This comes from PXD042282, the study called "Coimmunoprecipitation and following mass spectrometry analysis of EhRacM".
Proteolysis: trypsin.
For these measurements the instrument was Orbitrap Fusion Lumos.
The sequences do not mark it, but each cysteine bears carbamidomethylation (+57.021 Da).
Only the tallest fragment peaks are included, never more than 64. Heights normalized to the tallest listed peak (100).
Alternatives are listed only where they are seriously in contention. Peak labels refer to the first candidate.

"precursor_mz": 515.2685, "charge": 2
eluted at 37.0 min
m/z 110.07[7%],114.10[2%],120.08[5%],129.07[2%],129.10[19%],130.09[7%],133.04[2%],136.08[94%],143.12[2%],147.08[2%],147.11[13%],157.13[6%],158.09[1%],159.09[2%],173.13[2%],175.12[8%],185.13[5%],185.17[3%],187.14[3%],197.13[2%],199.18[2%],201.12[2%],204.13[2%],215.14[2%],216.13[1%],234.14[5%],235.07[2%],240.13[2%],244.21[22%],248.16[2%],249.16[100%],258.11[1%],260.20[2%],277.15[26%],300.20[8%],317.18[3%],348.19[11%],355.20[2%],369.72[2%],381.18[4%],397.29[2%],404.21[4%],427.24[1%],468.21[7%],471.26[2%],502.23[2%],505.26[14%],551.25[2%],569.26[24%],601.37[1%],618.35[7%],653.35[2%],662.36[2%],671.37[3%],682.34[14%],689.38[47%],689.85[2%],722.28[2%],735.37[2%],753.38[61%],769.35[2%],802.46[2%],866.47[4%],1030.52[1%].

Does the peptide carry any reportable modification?
Yes, it is modified: oxidation on M7.

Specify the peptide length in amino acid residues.
Number of residues: 9.

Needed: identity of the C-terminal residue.
That is lysine (K).

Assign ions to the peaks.
147.11 is y1, 234.14 is y2, 381.18 is y3, 468.21 is y4, 569.26 is y5, 682.34 is y6, 753.38 is y7, 866.47 is y8, 277.15 is b2, 348.19 is b3, 129.10 is y1-H2O, 130.09 is y1-NH3, 216.13 is y2-H2O, 317.18 is y3-CH4SO, 404.21 is y4-CH4SO, 505.26 is y5-CH4SO, 551.25 is y5-H2O, 618.35 is y6-CH4SO, 689.38 is y7-CH4SO, 735.37 is y7-H2O, 802.46 is y8-CH4SO, 249.16 is a2, 157.13 is internal IA-CO, 185.13 is internal IA, 187.14 is internal IT-CO, 197.13 is internal IT-H2O, 215.14 is internal IT, 235.07 is internal SM[+15.9949], 136.08 is imm. Y

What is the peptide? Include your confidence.
YIAITSM[+15.9949]SK
Est. probability: 0.99
Lower-ranked matches: none

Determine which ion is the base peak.
The ion at m/z 249.16 is a2, corresponding to the first 2 residues (YI), charge 1+, minus CO.

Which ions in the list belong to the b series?
b2 and b3.

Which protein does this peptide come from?
PCI domain containing protein (EHI_174890, C4LZL4), residues 413 to 421.

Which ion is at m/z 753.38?
The ion y7 accounts for m/z 753.38: the last 7 residues (AITSMSK), charge 1+.